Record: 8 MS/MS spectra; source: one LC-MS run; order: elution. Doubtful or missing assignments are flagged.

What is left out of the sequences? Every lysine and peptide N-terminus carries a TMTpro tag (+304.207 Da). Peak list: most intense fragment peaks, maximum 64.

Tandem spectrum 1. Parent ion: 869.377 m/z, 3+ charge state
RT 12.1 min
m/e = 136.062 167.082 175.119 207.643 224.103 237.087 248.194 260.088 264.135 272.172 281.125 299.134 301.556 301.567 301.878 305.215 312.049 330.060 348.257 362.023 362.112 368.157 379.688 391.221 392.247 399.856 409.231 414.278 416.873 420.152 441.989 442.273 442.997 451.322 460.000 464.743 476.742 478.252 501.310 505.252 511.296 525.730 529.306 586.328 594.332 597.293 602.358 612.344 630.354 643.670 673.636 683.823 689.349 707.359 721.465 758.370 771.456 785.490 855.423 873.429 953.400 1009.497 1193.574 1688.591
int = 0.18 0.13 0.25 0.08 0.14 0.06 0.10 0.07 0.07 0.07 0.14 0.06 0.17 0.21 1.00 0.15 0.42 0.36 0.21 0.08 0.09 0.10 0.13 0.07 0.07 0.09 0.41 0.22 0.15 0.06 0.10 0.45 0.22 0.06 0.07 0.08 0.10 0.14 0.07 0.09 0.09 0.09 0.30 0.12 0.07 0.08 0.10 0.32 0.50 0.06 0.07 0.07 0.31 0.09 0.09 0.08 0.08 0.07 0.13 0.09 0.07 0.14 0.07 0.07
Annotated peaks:
y1 175.12
y3 409.23
b1 442.27
b2 529.31
b3 630.35
b6²⁺ 464.74
y3-H2O 391.22
y4-H3PO4 478.25
y6-H3PO4 689.35
y8-H3PO4 953.40
y9-H3PO4²⁺ 525.73
b2-H2O 511.30
b3-H2O 612.34
a1 414.28
a2 501.31
a3 602.36
internal PSN-H2O 281.13
internal PSN 299.13
internal PPS[Phospho] 362.11
whole tag 305.22
Candidates, best first:
1. HSTPSNSSNPSGPPS[Phospho]PNS[Phospho]PHR via the M+1 peak - 70%
2. none of these - 30%

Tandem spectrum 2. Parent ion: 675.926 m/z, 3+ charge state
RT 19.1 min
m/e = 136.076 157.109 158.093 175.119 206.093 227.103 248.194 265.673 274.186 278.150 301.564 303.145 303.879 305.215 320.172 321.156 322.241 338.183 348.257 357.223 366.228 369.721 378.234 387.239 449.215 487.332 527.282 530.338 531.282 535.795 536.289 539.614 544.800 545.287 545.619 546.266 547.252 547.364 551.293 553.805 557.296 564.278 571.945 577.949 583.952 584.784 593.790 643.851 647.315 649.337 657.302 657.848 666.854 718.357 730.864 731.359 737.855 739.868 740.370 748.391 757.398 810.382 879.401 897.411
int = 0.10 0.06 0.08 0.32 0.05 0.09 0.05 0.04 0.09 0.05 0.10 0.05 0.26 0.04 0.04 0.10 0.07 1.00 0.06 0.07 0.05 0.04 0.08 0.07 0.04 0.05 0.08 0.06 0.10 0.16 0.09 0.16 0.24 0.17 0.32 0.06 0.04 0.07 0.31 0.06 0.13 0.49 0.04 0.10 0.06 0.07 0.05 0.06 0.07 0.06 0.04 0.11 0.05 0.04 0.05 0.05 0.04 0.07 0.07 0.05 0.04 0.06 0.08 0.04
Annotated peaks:
y1 175.12
y2 338.18
y4 564.28
y1-H2O 157.11
y1-NH3 158.09
y2-H2O 320.17
y2-NH3 321.16
y3-H2O 449.22
y4-H2O 546.27
y4-NH3 547.25
y5-H3PO4 647.32
y6-H3PO4 810.38
b2-H3PO4 530.34
b2-H3PO4²⁺ 265.67
imm(Y) 136.08
whole tag 305.22
Candidates, best first:
1. S[Phospho]RS[Phospho]RS[Phospho]YT[Phospho]PEYR - 50%
2. S[Phospho]RSRS[Phospho]Y[Phospho]T[Phospho]PEYR - 40%
3. S[Phospho]RS[Phospho]RSY[Phospho]T[Phospho]PEYR - 5%
Taxon: Mus musculus

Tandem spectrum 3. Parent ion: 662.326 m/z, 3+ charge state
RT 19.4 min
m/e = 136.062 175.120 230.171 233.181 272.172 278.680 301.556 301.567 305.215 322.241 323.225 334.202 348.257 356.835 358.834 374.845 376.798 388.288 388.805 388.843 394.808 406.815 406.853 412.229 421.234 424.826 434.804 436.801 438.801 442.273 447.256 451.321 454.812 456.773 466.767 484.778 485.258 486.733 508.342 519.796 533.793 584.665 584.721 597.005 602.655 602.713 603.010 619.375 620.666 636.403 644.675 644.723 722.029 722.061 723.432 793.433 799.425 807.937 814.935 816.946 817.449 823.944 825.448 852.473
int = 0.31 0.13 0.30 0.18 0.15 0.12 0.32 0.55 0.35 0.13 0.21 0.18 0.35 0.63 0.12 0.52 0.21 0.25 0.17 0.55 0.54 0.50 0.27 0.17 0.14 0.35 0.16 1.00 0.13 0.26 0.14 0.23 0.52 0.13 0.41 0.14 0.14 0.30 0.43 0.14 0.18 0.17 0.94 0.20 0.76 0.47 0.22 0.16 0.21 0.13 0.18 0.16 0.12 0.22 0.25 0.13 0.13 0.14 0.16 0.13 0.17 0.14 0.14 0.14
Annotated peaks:
y1 451.32
y2 508.34
y3 636.40
y4 723.43
y5 852.47
b1 442.27
y3-NH3 619.38
b3-H3PO4²⁺ 334.20
whole tag 305.22
Candidates, best first:
1. HRS[Phospho]S[Phospho]SLESQGK via the M+1 peak - 35%
2. HRS[Phospho]SS[Phospho]LESQGK via the M+1 peak - 35%
3. none of these - 30%

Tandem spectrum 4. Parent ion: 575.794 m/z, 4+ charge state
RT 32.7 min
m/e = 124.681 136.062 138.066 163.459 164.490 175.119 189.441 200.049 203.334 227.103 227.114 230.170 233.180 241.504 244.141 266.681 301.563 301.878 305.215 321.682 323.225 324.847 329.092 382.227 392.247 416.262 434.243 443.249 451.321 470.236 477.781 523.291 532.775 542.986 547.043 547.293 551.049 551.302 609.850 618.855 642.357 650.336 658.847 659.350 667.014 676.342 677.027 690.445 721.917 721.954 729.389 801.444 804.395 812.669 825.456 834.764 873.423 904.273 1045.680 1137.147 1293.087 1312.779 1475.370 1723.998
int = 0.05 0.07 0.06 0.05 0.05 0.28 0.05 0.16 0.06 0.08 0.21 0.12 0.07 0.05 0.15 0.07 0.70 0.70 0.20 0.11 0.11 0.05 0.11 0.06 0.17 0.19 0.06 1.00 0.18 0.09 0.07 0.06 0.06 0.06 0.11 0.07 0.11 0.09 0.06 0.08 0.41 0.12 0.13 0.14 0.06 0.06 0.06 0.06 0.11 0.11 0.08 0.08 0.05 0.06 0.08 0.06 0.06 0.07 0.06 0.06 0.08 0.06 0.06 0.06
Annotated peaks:
y1 175.12
y3 416.26
y5 642.36
y5²⁺ 321.68
y7²⁺ 443.25
b2²⁺ 266.68
y7-H2O²⁺ 434.24
b9-H3PO4²⁺ 658.85
precursor-H3PO4⁴⁺ 551.05
internal SRPE 470.24
whole tag 305.22
precursor-H3PO4⁴⁺ 13C 551.30
b9-H3PO4²⁺ 13C 659.35
Candidates, best first:
1. ART[Phospho]ESRDVDSRPEIQR via the M+1 peak - 40%
2. ARTES[Phospho]RDVDSRPEIQR via the M+1 peak - 40%
3. none of these - 20%
Taxon: Mus musculus

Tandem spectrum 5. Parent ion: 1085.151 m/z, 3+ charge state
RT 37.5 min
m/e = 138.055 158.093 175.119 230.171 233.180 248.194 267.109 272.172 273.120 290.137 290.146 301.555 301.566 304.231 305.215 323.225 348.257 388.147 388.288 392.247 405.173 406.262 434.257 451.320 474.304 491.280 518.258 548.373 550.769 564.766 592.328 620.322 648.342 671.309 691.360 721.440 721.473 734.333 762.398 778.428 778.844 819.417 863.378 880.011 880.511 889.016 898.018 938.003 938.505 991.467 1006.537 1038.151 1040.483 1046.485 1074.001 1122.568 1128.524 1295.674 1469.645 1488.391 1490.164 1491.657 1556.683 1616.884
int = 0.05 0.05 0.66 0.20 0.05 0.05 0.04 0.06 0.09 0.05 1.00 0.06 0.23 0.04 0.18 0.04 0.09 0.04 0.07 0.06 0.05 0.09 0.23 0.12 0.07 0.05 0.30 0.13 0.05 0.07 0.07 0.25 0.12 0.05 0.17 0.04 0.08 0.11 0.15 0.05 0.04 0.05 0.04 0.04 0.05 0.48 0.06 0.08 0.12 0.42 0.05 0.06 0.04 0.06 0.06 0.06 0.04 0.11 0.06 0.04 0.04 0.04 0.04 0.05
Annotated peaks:
y1 175.12
y2 290.15
y3 405.17
y4 518.26
y6 734.33
y7 863.38
y8 1295.67
y8²⁺ 648.34
b1 434.26
b2 491.28
b3 620.32
b4 691.36
b5 762.40
b6 819.42
b8 991.47
b9 1128.52
b9²⁺ 564.77
y1-NH3 158.09
y2-NH3 273.12
y3-NH3 388.15
b12-H2O 1469.65
b13-H3PO4 1556.68
b13-H3PO4²⁺ 778.84
a1 406.26
a3 592.33
internal HE 267.11
internal DKET 778.43
whole tag 305.22
Candidates, best first:
1. EGEAAGGDHETES[Phospho]TSDKETDIDDR via the M+1 peak - 50%
2. EGEAAGGDHET[Phospho]ESTSDKETDIDDR via the M+1 peak - 35%
3. EGEAAGGDHETESTS[Phospho]DKETDIDDR via the M+1 peak - 10%
Taxon: Mus musculus

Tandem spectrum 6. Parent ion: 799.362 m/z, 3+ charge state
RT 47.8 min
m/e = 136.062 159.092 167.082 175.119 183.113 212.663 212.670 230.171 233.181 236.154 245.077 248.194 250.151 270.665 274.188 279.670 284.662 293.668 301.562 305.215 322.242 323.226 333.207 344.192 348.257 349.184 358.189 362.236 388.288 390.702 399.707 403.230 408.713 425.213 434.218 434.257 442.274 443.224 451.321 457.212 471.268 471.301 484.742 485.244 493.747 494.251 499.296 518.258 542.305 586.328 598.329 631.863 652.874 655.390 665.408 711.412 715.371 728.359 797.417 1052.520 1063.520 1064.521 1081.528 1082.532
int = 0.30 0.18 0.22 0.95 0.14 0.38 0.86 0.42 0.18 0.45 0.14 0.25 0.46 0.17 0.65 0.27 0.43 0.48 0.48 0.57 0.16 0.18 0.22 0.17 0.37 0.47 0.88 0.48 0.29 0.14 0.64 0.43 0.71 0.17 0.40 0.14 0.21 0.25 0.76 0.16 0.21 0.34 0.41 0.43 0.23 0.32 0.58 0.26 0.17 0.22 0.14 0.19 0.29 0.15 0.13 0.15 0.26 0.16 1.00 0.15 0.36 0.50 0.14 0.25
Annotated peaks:
y1 175.12
y2 274.19
y3 403.23
y4 518.26
b1 362.24
b2 499.30
b2²⁺ 250.15
b3 586.33
b3²⁺ 293.67
b4 715.37
b4²⁺ 358.19
y7-H3PO4 797.42
b3-H2O²⁺ 284.66
b4-H2O²⁺ 349.18
b5-H3PO4²⁺ 399.71
b6-H3PO4²⁺ 443.22
b7-H3PO4²⁺ 493.75
a2 471.30
internal DE 245.08
whole tag 305.22
b7-H3PO4²⁺ 13C 494.25
Candidates, best first:
1. GHSET[Phospho]STLSSQPS[Phospho]IDEVR via the M+2 peak - 45%
2. GHSETS[Phospho]TLSSQPS[Phospho]IDEVR via the M+2 peak - 20%
3. none of these - 35%

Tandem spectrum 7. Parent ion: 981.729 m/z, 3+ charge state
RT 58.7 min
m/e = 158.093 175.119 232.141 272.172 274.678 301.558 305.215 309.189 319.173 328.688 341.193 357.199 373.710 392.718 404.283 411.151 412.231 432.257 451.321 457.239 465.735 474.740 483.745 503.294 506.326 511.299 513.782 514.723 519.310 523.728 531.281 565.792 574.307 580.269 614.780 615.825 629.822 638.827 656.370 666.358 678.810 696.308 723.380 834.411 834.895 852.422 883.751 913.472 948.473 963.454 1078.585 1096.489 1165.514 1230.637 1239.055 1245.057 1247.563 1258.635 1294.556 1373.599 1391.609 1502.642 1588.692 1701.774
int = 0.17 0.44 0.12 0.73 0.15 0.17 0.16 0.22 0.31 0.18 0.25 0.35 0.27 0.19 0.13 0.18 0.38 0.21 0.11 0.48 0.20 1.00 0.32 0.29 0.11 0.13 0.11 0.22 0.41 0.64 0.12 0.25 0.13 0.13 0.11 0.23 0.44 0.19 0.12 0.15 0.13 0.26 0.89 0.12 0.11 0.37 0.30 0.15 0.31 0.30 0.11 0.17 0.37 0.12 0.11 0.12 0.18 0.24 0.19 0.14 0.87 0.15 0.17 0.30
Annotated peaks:
y1 175.12
y2 232.14
y3 319.17
y4 432.26
y5 503.29
y6 666.36
y7 723.38
y8 852.42
y10 1096.49
b2²⁺ 274.68
b6²⁺ 523.73
b7²⁺ 580.27
y1-NH3 158.09
y8-H2O 834.41
y9-H2O 963.45
y11-H3PO4 1165.51
y12-H3PO4 1294.56
y13-H3PO4 1391.61
y13-H3PO4²⁺ 696.31
b3-H3PO4²⁺ 309.19
b4-H3PO4²⁺ 373.71
b6-H3PO4 948.47
b6-H3PO4²⁺ 474.74
b6-H2O²⁺ 514.72
b7-H3PO4²⁺ 531.28
b8-H3PO4²⁺ 614.78
b9-H3PO4²⁺ 678.81
whole tag 305.22
Candidates, best first:
1. SRS[Phospho]ESDLS[Phospho]QPES[Phospho]DEEGYALSGR - 75%
2. S[Phospho]RSESDLS[Phospho]QPES[Phospho]DEEGYALSGR - 20%
Taxon: Mus musculus

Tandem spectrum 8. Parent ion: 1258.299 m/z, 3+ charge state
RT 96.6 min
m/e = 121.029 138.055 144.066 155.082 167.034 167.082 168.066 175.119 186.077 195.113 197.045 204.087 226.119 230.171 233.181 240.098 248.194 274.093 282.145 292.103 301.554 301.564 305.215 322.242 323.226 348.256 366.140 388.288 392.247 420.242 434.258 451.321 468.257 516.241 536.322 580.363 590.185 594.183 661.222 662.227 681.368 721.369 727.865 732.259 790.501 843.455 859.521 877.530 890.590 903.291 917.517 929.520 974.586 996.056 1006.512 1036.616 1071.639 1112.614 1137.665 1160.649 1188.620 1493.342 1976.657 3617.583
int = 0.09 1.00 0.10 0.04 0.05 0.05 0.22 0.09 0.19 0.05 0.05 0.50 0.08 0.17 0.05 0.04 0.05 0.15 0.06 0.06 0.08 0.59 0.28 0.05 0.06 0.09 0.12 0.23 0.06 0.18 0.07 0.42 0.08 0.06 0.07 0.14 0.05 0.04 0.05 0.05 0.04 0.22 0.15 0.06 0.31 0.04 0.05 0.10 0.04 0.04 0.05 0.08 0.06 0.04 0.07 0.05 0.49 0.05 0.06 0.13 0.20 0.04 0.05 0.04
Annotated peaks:
y1 451.32
y2 580.36
y4 790.50
y5 877.53
y6 974.59
y7 1071.64
y7²⁺ 536.32
b1 420.24
b4 721.37
b6 1006.51
b13²⁺ 996.06
y5-H2O 859.52
b8-H2O 1188.62
a1 392.25
internal PPS 282.15
whole tag 305.22
Candidates, best first:
1. DVSDERLSPAKSPS[Phospho]LS[Phospho]PS[Phospho]PPSPIEK - 20%
2. DVSDERLS[Phospho]PAKS[Phospho]PSLSPS[Phospho]PPSPIEK - 20%
3. DVSDERLS[Phospho]PAKSPSLS[Phospho]PS[Phospho]PPSPIEK - 20%
4. DVSDERLS[Phospho]PAKSPS[Phospho]LSPS[Phospho]PPSPIEK - 5%
5. none of these - 35%

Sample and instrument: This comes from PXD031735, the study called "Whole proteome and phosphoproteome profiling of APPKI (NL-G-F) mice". Derived from Mus musculus. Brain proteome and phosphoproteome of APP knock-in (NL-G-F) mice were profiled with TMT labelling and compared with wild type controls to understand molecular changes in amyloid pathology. The sample: material: brain. Digestion protease: trypsin. Peptides were fragmented with HCD and the spectra were recorded on Q Exactive HF.